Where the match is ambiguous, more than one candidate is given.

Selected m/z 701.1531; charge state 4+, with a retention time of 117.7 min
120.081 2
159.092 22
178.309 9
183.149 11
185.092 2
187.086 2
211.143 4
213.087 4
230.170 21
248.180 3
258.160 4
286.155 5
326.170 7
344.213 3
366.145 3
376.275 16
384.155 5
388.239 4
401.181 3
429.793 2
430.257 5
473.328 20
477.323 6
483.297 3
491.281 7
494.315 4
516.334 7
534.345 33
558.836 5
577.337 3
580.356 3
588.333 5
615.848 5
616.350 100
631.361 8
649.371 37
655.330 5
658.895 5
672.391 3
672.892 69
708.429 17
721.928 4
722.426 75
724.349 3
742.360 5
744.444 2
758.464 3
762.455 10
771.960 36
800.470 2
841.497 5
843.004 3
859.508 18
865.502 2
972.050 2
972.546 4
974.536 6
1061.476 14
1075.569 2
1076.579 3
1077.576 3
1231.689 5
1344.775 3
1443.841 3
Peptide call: (+229.16)-SAIK(+229.16)EEDLVVWVDPLDGTK(+229.16), confident
Monoisotopic mass: 2800.5831 Da
Share of listed intensity explained: 82%
Species: Mus musculus
Cleavage: one end was not made by the enzyme
Order taken from the database: S1-A2, I3-K4, W11-V12
Peak labels: 159.092 is immonium W; 183.149 is internal-PL-CO; 185.092 is internal-DP-CO; 211.143 is internal-PL; 213.087 is internal-DP; 230.170 is tag ion; 258.160 is internal-VW-CO; 286.155 is internal-VW; 326.170 is internal-DPL; 376.275 is y1; 388.239 is b2; 401.181 is internal-WVD; 429.793 is b4++; 430.257 is y6++; 473.328 is a3; 477.323 is y2; 494.315 is b5++; 516.334 is y3-H2O; 534.345 is y3; 558.836 is b6++; 616.350 is b7++; 631.361 is y4-H2O; 649.371 is y4; 672.892 is b8++; 722.426 is b9++; 744.444 is y5-H2O; 762.455 is y5; 771.960 is b10++; 841.497 is y6-H2O; 859.508 is y6; 972.050 is b13++; 972.546 is b13++ isotope; 974.536 is y7; 1231.689 is b7; 1344.775 is b8; 1443.841 is b9

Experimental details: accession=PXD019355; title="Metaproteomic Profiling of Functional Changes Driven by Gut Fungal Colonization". Species sampled: Mus musculus. Sample details: material: jejunal tissue. Digested with trypsin. Measured on Orbitrap Fusion Lumos (HCD).